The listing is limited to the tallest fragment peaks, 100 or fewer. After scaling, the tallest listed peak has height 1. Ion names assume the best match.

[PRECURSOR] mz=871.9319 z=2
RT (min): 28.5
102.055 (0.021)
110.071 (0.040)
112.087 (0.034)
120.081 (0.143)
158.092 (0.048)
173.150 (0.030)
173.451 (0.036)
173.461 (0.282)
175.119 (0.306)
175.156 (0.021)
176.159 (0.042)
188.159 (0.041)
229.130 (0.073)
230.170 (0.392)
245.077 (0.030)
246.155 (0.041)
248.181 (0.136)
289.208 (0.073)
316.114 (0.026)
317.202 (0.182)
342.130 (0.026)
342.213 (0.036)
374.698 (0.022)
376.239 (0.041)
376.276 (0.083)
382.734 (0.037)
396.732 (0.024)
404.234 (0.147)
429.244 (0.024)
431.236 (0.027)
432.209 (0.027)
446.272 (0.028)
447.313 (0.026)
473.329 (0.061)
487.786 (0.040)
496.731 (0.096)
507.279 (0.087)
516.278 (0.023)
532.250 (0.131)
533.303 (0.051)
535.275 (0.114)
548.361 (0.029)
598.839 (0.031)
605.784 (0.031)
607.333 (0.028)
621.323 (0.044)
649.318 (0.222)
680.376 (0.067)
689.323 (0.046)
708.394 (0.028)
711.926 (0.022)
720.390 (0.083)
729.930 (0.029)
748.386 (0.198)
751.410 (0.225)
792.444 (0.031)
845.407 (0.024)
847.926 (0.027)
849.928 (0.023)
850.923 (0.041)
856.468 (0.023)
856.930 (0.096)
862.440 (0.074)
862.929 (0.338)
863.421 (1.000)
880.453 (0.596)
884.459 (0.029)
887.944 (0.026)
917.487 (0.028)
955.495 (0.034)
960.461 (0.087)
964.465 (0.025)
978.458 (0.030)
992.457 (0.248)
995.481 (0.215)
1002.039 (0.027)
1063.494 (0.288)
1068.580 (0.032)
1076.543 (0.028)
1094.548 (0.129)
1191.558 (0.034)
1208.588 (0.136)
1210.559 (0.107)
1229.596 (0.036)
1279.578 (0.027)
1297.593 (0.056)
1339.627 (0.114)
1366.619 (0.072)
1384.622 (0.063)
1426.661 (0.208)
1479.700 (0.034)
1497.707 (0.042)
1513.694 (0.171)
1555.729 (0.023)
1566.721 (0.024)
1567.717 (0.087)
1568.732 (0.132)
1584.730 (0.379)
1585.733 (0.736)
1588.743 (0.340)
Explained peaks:
175.119	y1 +R
246.155	y2 +A
446.272	y4 +SL
533.303	y5 +S
680.376	y6 +F
751.410	y7 +A
880.453	y8 +E
995.481	y9 +D
1094.548	y10 +V
1208.588	y11 +N
1339.627	y12 +M
1426.661	y13 +S
317.202	b1 +(tmt)-S
404.234	b2 +S
535.275	b3 +M
649.318	b4 +N
748.386	b5 +V
863.421	b6 +D
992.457	b7 +E
1063.494	b8 +A
1210.559	b9 +F
1297.593	b10 +S
1384.622	b11 +S
1497.707	b12 +L
158.092	y1-NH3
229.130	y2-NH3
342.213	y3-NH3
429.244	y4-NH3
516.278	y5-NH3
862.440	y8-H2O
978.458	y9-NH3
1076.543	y10-H2O
1191.558	y11-NH3
845.407	b6-H2O
1279.578	b10-H2O
1366.619	b11-H2O
1479.700	b12-H2O
289.208	a1
376.239	a2
507.279	a3
621.323	a4
720.390	a5
964.465	a7
862.929	parent-H2O++
245.077	internal-DE
316.114	internal-DEA
102.055	immonium E
112.087	immonium R-NH3
120.081	immonium F
230.170	tag ion
Suggested sequence: (tmt)-SSMNVDEAFSSLAR
Probability correct: 99%
PTMs: a TMT 6/10/11-plex tag on the N-terminus
Calculated monoisotopic mass: 1741.8508 Da
Explained intensity: 63%
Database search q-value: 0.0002
Measured neutral mass: 1741.849 Da
Residues whose order the peaks leave open: none

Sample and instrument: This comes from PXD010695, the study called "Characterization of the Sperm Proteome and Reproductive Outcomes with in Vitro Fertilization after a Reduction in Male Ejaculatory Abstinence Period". Derived from Homo sapiens. Conditions of this sample: material: sperm from semen; clinical group: normal. Protease for the digest: trypsin. Run on Orbitrap Fusion, fragmented with HCD.